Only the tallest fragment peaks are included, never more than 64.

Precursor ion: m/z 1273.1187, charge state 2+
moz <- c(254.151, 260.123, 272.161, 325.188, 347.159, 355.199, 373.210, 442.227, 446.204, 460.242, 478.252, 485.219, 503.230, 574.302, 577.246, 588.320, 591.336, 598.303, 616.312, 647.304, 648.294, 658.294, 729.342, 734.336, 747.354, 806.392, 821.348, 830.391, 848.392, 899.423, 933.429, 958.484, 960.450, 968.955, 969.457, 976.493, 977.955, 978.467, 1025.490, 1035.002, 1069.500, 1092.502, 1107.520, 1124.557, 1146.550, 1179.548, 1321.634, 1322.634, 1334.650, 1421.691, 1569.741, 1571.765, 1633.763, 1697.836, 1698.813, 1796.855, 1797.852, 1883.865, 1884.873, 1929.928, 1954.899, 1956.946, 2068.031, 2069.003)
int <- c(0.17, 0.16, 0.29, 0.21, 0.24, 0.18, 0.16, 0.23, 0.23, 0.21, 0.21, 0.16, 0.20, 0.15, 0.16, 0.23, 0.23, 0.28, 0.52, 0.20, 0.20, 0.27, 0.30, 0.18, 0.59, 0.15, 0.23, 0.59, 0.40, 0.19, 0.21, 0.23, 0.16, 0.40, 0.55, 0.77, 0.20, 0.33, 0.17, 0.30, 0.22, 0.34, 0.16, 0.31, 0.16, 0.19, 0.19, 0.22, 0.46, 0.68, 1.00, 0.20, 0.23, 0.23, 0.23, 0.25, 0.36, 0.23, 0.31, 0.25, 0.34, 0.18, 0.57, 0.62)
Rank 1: VATAC(cam)LMTKPGGFSPDYSALSTASL 0.99
Modified residues: carbamidomethylation on C5
Molecular formula: C111H177N27O37S2
Precursor error: -0.5 ppm
Share of listed intensity explained: 69%
Bond coverage: 13 of 24
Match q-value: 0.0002
Measured neutral mass: 2544.223 Da
Cleavage: one end was not made by the enzyme
Peak identities: y16 (1569.741) | b9 (976.493) | b14 (1421.691) | b7 (747.354) | b8-H2O (830.391) | b19-H2O 2+ 13C (969.457) | b6 (616.312) | b13 (1334.650) | b8 (848.392) | b19-H2O 2+ (968.955) | b17 13C (1797.852) | b19 (1954.899) | y11 (1124.557) | b18 13C (1884.873) | b7-H2O (729.342) | b3 (272.161) | b6-H2O (598.303) | b17 (1796.855) | y19 (1929.928) | b16 (1633.763) | b18 (1883.865) | b9-H2O (958.484) | int TAC(cam)L (446.204) | y17 (1697.836) | y6 (591.336) | a6 (588.320) | b21-NH3 2+ (1069.500) | b18-H2O 2+ (933.429) | y5-H2O (460.242) | b4-H2O (325.188) | y5 (478.252) | b19 2+ (977.955) | b5 (503.230) | int PDYSAL (647.304) | y23-NH3 2+ (1179.548) | b20-H2O 2+ (1025.490) | b3-H2O (254.151) | y4-H2O (373.210) | int STA (260.123) | b5-H2O (485.219)

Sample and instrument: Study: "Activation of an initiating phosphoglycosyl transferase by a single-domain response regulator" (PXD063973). Species of origin: Myxococcus xanthus DK 1622. Experimental condition: strain: DK1622 background; material: cells. Digest: trypsin. Fragmentation by HCD; spectra measured on Orbitrap Exploris 480.